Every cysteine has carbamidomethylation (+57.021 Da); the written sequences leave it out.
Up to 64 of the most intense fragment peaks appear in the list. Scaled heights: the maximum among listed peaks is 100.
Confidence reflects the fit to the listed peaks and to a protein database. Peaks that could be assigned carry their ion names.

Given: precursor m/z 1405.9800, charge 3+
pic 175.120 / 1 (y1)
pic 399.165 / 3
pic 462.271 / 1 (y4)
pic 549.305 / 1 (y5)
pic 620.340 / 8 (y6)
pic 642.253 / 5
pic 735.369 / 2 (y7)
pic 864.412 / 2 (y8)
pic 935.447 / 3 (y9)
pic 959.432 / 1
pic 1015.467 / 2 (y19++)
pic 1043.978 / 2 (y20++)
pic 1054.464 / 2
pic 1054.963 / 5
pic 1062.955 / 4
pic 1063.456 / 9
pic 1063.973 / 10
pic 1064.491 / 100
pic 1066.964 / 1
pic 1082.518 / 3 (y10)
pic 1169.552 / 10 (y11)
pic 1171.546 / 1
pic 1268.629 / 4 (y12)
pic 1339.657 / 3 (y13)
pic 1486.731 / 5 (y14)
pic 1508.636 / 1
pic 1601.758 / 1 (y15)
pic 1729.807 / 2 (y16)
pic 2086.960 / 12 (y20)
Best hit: AEDDPLQAKAYEADAQEQRGANDQDFAVSFAEDASSSLR - probable, 90%
Mods: none
Bond coverage: 16 of 38
Source protein: Defensin-6 (DEFA6, Q01524)
Protein's organism: Homo sapiens
Neutral mass: 4214.918 Da
Order taken from the database: A1-R19, A21-D23, S36-L38

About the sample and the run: Source organism: Homo sapiens. Fragmented using HCD.